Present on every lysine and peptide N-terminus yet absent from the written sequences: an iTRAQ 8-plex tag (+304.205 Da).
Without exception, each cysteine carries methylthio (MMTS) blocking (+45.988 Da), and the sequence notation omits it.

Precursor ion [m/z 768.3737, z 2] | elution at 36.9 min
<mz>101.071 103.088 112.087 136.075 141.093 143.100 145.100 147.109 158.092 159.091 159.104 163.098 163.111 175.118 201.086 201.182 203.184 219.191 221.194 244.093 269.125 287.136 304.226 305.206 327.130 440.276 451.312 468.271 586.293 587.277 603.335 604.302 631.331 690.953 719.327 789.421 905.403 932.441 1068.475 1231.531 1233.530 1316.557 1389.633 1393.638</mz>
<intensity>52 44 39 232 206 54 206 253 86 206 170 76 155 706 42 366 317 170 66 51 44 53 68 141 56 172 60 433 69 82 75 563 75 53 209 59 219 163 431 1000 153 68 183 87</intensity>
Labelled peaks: [(175.118, "y1 +R"), (604.302, "y5"), (719.327, "y6 +D"), (905.403, "y7 +W"), (1068.475, "y8 +Y"), (468.271, "b1 +Y"), (631.331, "b2 +Y"), (932.441, "b4 +WD"), (158.092, "y1-NH3"), (287.136, "y2-NH3"), (586.293, "y5-H2O"), (587.277, "y5-NH3"), (440.276, "a1"), (603.335, "a2"), (789.421, "a3"), (201.086, "int AE"), (244.093, "int DQ"), (101.071, "immonium Q"), (112.087, "immonium R-NH3"), (136.075, "immonium Y"), (159.091, "immonium W")]
Assignment: YYWDQTAER, 99%
Molecular formula: C63[13C]7H98N17[15N]O21
Error: -2.0 ppm
From protein: Papilin (mig-6, A0A0V1E6Y2)
Observed mass: 1534.733 Da

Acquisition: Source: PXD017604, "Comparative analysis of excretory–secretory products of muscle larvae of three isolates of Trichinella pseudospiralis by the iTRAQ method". Organism: Trichinella pseudospiralis. ES proteins digested enzymatically, labelled with iTRAQ (113/117 USA, 114/118 AUS, 115/119 RUS), pooled and fractionated; LC-MS/MS on Q Exactive. Experimental condition: material: excretory-secretory products of muscle larvae; time: muscle larva stage; isolates mixed: USA, Australia, Russia (2 channels each). Proteins were digested with trypsin. The spectra were recorded on Q Exactive.